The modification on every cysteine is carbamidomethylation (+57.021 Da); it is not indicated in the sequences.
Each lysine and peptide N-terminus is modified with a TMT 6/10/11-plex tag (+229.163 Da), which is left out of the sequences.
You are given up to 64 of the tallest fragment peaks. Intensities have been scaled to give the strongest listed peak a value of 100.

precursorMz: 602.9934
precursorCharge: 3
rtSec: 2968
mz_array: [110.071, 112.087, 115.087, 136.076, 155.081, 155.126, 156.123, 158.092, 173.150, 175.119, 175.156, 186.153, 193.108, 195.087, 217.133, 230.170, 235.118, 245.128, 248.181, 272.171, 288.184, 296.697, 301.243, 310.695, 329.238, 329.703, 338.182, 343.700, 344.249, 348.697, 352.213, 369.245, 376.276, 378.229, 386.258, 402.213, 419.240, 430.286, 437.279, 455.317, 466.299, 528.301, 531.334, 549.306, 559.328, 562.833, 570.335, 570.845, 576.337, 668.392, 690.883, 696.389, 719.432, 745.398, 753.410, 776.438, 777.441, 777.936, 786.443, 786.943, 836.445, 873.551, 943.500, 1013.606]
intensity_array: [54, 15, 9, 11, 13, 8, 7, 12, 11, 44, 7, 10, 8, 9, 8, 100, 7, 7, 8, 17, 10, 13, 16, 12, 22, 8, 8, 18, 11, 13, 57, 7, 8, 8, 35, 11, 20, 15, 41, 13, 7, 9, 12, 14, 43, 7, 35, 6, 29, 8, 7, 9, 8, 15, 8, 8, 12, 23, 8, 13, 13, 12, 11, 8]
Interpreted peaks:
230.17 tag ion
110.07 Imm-H
175.12 y1+
559.33 b3+
437.28 y5++
570.34 p-H3PO4+++
329.24 b1+
419.24 y3+
301.24 a1+
112.09 Imm-R-NH3
430.29 b2+
836.45 b6-H3PO4+
348.70 b4++
158.09 y1-NH3+
873.55 y5+
531.33 a3+
402.21 y3-NH3+
696.39 b4+
1013.61 y7-H3PO4+
753.41 b5+
668.39 a4+
690.88 y10-H3PO4++
Candidates, best first: {"VTEHGT[Phospho]PKPFR": "very strong, 99%"}
Theoretical neutral mass: 1805.9595 Da; Precursor error: -0.6 ppm; Matched intensity: 50%; Backbone bonds with an ion: 8 of 10; Protein: Rho guanine nucleotide exchange factor 12 (ARHGEF12, Q9NZN5); Residues: 731-741; Organism: Homo sapiens; Order taken from the database: P7-K8, P9-F10

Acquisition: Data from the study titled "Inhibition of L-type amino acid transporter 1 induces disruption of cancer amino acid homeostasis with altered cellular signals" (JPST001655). The sample was prepared from Homo sapiens. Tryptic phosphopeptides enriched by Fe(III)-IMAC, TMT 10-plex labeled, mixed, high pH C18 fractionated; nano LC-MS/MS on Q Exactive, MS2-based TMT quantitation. The sample: material: biliary tract cancer cells; strain: KKU-100; time: 15 min; extract: Fe(III)-IMAC phosphopeptide enrichment. Cleaved with trypsin. Recorded on Q Exactive.